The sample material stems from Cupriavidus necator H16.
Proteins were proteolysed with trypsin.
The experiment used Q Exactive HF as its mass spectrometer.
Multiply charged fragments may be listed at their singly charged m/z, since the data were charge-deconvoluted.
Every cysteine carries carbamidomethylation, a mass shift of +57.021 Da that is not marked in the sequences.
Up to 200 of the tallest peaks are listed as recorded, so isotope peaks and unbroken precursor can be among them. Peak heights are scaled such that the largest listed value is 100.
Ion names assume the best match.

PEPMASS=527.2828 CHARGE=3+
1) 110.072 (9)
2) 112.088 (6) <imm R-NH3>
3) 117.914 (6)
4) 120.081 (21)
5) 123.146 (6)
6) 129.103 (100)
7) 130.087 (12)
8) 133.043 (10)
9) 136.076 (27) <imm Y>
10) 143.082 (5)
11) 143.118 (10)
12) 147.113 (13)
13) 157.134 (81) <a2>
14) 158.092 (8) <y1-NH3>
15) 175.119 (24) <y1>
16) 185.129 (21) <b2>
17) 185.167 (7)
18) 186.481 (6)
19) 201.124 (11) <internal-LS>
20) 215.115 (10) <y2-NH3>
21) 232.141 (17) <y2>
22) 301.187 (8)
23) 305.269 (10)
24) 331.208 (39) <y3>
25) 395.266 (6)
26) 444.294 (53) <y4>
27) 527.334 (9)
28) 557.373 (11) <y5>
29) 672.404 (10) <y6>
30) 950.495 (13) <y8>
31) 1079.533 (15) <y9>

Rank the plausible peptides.
1. ALSTKEDYDILVGR, 0.99

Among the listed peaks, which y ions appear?
y1, y2, y3, y4, y5, y6, y8 and y9.